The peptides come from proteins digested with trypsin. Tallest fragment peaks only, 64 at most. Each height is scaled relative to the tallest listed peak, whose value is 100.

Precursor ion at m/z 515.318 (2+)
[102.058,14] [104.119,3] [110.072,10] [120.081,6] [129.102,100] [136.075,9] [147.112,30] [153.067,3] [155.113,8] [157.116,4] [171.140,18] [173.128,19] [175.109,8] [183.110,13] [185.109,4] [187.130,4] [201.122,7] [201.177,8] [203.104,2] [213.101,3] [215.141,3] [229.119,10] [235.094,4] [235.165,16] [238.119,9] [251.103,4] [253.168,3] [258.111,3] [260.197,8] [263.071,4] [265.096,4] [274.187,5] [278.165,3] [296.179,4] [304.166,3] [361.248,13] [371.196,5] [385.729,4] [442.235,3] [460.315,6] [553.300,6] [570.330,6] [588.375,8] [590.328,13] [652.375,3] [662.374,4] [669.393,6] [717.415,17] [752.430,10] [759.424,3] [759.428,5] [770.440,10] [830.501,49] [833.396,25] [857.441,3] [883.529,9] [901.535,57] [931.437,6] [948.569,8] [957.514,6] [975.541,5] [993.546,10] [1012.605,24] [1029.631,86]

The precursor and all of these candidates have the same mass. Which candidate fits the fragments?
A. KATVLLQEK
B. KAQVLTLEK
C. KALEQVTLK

Answer: C, KALEQVTLK. Count of matched b and y ions: 4 for A, 4 for B and 13 for C.

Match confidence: 99%
Peak labels: 129.102 y1-18, 147.112 y1, 183.110 b2-17, 260.197 y2, 361.248 y3, 371.196 internal-LEQ, 385.729 b7(2+), 460.315 y4, 553.300 b5-17, 570.330 b5, 588.375 y5, 652.375 b6-17, 669.393 b6, 717.415 y6, 752.430 b7-18, 770.440 b7, 830.501 y7, 883.529 b8, 901.535 y8, 1029.631 precursor